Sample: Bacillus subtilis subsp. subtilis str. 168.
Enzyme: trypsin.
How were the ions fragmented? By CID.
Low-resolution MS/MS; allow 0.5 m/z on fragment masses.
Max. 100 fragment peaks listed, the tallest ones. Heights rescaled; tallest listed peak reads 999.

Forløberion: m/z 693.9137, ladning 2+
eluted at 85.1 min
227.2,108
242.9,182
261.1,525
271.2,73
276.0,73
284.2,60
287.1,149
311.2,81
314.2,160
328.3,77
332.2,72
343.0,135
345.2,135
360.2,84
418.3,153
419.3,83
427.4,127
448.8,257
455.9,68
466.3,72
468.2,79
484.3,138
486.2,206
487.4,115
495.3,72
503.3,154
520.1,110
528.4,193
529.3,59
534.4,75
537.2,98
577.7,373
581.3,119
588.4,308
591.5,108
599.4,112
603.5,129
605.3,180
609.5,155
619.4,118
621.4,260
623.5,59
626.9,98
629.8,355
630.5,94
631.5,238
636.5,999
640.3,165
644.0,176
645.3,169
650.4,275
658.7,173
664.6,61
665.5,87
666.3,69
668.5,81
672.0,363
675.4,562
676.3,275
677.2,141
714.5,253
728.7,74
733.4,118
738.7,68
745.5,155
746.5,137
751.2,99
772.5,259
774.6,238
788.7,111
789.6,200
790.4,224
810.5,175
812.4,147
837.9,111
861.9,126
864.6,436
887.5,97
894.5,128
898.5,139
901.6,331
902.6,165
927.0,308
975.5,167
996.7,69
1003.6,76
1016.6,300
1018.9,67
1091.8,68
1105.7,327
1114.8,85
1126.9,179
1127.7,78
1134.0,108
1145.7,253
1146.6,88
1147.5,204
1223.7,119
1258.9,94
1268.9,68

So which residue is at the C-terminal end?
Residue: lysine (K).

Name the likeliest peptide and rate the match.
KLEDILTTIVNK (99%)

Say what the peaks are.
261.1 (y2); 360.2 (y3); 675.4 (y6); 901.6 (y8); 1016.6 (y9); 1145.7 (y10); 1258.9 (y11); 629.8 (y11(2+)); 486.2 (b4); 599.4 (b5); 468.2 (b4-H2O); 581.3 (b5-H2O); 1223.7 (b11-NH3); 676.3 (y6+i); 902.6 (y8+i); 1146.6 (y10+i)